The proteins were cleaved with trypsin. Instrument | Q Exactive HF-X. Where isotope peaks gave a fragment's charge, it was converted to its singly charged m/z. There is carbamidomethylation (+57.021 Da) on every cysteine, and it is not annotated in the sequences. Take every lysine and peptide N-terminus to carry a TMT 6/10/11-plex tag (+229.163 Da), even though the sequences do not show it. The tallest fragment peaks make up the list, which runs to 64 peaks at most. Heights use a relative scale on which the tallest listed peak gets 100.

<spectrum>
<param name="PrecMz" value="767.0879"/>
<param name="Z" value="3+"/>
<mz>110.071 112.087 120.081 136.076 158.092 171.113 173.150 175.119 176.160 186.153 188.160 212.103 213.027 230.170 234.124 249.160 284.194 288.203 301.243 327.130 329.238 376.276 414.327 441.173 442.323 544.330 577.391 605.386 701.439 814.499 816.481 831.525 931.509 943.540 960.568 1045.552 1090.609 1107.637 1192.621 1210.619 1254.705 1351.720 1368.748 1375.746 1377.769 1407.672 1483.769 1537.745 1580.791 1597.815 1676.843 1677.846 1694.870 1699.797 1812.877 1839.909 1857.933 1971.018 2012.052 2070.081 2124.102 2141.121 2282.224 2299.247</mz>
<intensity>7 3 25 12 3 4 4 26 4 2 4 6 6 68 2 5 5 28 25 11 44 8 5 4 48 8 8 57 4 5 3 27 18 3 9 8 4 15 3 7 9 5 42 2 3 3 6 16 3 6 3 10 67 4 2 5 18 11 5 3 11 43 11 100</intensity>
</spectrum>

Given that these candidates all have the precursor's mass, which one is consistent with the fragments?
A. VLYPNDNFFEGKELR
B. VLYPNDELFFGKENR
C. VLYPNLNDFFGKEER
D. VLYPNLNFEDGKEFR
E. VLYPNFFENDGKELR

A = VLYPNDNFFEGKELR.

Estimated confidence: near certain, 99%
Explained peaks: 175.119 -> y1; 288.203 -> y2; 831.525 -> y5; 960.568 -> y6; 1107.637 -> y7; 1254.705 -> y8; 1368.748 -> y9; 1483.769 -> y10; 1597.815 -> y11; 1694.870 -> y12; 1857.933 -> y13; 1971.018 -> y14; 329.238 -> b1; 442.323 -> b2; 605.386 -> b3; 816.481 -> b5; 931.509 -> b6; 1045.552 -> b7; 1192.621 -> b8; 2012.052 -> b13; 158.092 -> y1-NH3; 814.499 -> y5-NH3; 943.540 -> y6-NH3; 1090.609 -> y7-NH3; 1351.720 -> y9-NH3; 1580.791 -> y11-NH3; 1677.846 -> y12-NH3; 1839.909 -> y13-H2O; 301.243 -> a1; 414.327 -> a2; 577.391 -> a3; 2299.247 -> p; 212.103 -> internal PN; 327.130 -> internal PND; 441.173 -> internal PNDN; 544.330 -> internal EGK; 112.087 -> Imm-R-NH3; 120.081 -> Imm-F; 136.076 -> Imm-Y; 230.170 -> cleaved tag